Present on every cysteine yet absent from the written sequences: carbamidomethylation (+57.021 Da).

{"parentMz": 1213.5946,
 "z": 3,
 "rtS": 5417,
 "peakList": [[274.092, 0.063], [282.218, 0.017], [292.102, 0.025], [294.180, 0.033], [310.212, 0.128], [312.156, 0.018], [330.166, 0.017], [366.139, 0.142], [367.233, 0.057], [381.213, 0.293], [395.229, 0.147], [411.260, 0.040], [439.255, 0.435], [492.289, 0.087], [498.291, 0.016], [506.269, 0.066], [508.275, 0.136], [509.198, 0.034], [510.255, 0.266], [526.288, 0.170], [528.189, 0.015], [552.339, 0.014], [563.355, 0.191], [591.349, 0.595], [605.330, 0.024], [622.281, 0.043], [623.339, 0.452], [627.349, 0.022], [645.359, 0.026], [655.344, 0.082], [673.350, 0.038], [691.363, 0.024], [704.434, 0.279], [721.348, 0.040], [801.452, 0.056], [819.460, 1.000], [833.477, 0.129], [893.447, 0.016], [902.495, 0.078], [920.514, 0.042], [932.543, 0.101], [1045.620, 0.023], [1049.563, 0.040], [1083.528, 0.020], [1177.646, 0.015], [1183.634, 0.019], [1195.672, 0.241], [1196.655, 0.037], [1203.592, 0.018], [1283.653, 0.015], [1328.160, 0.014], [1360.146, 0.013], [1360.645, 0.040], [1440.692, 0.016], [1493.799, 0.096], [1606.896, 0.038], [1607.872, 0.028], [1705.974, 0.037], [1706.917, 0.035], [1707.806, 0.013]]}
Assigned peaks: 294.180 = y2+ | 395.229 = y3+ | 492.289 = y4+ | 591.349 = y5+ | 920.514 = y8+ | 1049.563 = y9+ | 1283.653 = y11+ | 1360.146 = b25++ | 902.495 = y8-H2O+ | 1440.692 = y13-NH3+ | 1360.645 = b25++ isotope
Suggested sequence: TSKSSLHRPLDLDTPTSEESSSSFEQ(deam)LSVPTFK (55%) / ETVLTFIDPEGSEVDM(ox)VEEIDHIGIISFPDFK selected as M+1 (10%) / another sequence or form (35%)
The fragments do not clearly separate these candidates.

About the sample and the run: The material is from Homo sapiens. Plasma depleted of six abundant proteins (Hu6 affinity cartridge), short SDS-PAGE migration, single band excised, trypsin digestion, label-free LC-MS/MS on Q Exactive HF. Conditions of this sample: material: depleted plasma; treatment: adalimumab; clinical group: axial spondyloarthritis, responder. Peptides were generated by digestion with trypsin. Mass spectrometer used: Q Exactive HF.